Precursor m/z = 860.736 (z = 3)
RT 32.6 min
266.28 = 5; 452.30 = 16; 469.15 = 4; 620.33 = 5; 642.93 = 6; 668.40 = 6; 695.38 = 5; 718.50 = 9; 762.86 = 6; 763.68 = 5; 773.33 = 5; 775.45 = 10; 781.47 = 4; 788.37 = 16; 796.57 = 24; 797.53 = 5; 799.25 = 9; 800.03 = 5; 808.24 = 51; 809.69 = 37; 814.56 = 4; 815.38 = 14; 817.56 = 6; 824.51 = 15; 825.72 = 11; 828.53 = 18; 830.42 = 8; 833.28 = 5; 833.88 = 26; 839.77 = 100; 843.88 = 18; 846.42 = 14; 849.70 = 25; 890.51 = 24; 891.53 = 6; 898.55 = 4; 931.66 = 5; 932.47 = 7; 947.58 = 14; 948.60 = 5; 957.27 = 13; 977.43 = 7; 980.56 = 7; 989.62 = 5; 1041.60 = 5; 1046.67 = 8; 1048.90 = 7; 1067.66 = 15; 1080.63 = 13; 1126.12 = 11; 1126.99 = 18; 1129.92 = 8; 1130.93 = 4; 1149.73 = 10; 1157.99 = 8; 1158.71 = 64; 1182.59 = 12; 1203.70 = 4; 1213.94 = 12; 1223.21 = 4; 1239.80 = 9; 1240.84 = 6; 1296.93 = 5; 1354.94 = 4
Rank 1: HQGVM(+15.99)VGMGQK(+57.02)DSYVGDEAQSKR
Assignment confidence: 35%
Alternatives: HQGVM(+15.99)VGM(+57.02)GQKDSYVGDEAQSKR (prob. 20%); HQGVM(+15.99)VGMGQKD(+57.02)SYVGDEAQSKR (prob. 10%)
Too few site-determining ions to place the modification firmly.
Neutral mass: 2579.186 Da
Assignments, taking the likeliest candidate: {"266.28": "b2", "452.30": "y12³⁺", "620.33": "y11²⁺", "668.40": "b6", "718.50": "y6", "796.57": "b14²⁺", "815.38": "y7-H2O or y22³⁺", "833.28": "y7", "890.51": "y8", "891.53": "y8 iso1", "957.27": "y17²⁺", "989.62": "y9", "1041.60": "b10", "1157.99": "y21²⁺", "1203.70": "b22²⁺", "1239.80": "y11", "1240.84": "y11 iso1"}

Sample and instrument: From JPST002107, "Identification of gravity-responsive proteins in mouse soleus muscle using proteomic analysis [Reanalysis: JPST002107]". The sample was obtained from Mus musculus. Conditions of this sample: strain: C57BL/6J; material: soleus muscle; treatment: hypergravity. Digestion: trypsin. Data were collected on LTQ Orbitrap Elite. Fragment m/z values are accurate only to about 0.5.